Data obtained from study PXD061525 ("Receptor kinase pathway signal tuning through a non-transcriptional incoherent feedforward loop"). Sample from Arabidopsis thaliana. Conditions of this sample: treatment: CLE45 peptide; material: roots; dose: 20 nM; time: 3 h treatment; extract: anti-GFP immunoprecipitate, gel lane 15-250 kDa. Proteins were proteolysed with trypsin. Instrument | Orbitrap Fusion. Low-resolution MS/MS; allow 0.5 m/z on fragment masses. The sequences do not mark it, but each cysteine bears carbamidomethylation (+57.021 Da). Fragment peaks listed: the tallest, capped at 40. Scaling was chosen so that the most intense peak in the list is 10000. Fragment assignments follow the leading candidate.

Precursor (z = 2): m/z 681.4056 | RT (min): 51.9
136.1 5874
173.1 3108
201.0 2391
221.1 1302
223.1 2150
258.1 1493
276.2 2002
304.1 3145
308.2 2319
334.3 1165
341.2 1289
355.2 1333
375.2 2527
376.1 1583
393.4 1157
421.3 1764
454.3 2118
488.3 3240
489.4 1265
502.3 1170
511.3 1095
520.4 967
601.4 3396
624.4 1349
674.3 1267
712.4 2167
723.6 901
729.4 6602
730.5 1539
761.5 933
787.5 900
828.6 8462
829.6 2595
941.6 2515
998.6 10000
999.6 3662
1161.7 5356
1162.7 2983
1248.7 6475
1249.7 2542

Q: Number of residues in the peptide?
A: A total of 12 residues.

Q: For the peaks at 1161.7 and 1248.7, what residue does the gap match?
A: Gap: 87.0 | Match: serine (S) | Residue mass: 87.0

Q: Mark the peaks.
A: 276.2 = y2 +EK; 375.2 = y3 +V; 488.3 = y4 +L; 601.4 = y5 +I; 729.4 = y6 +Q; 828.6 = y7 +V; 941.6 = y8 +L; 998.6 = y9 +G; 1161.7 = y10 +Y; 1248.7 = y11 +S; 201.0 = b2 +IS; 421.3 = b4 +YG; 761.5 = b7 +LVQ; 258.1 = y2-H2O; 712.4 = y6-NH3; 173.1 = a2; 136.1 = immonium Y; 489.4 = y4 13C; 730.5 = y6 13C; 829.6 = y7 13C; 999.6 = y9 13C; 1162.7 = y10 13C; 1249.7 = y11 13C

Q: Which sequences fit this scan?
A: ISYGLVQILVEK (confidence 99%)